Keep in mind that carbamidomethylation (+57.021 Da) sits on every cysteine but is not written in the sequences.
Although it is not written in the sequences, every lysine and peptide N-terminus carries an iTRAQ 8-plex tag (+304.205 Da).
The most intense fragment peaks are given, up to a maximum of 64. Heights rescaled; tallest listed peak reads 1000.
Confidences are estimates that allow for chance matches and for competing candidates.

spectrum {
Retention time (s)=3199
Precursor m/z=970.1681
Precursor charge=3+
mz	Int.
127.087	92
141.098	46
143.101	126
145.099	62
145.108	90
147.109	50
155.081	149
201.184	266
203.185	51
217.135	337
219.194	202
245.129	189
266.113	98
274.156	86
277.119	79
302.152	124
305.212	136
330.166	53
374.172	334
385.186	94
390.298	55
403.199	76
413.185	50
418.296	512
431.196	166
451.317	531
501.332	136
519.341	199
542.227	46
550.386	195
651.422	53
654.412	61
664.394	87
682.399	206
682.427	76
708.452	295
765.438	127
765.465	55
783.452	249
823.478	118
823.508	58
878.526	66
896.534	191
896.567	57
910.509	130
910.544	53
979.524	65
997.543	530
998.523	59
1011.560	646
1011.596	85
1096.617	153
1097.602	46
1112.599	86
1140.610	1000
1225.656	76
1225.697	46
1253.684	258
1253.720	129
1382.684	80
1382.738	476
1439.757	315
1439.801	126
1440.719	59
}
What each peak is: 451.317 y1 | 550.386 y2 | 651.422 y3 | 708.452 y4 | 823.478 y5 | 910.509 y6 | 997.543 y7 | 1096.617 y8 | 1225.656 y9 | 418.296 b1 | 519.341 b2 | 682.399 b3 | 783.452 b4 | 896.534 b5 | 1011.560 b6 | 1140.610 b7 | 1253.684 b8 | 1382.738 b9 | 1439.757 b10 | 979.524 y7-H2O | 501.332 b2-H2O | 664.394 b3-H2O | 765.438 b4-H2O | 878.526 b5-H2O | 390.298 a1 | 654.412 a3 | 1112.599 a7 | 1225.697 a8 | 127.087 int(GP-CO) | 155.081 int(GP) | 217.135 int(PF-CO) | 245.129 int(PF) | 277.119 int(FE) | 302.152 int(GPF) | 330.166 int(TLD) | 374.172 int(PFE) | 431.196 int(EGPF) | 305.212 intact tag
Possible sequences:
1) LTYTLDEIEGPFEVSSDGTVK - 99%
PTMs: only the fixed ones | Precursor error: -13.4 ppm | Explained intensity: 79% | Backbone bonds with an ion: 19 of 20 | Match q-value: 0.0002 | Precursor neutral mass: 2907.482 Da

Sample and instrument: The sample was sourced from Arachis hypogaea. Recorded for this sample: run type: fraction series; material: shell; extract: high-pH reversed-phase peptide fraction; itraq channels: mixed treatment conditions. Enzymatic digestion was performed using trypsin. Instrument | TripleTOF 5600.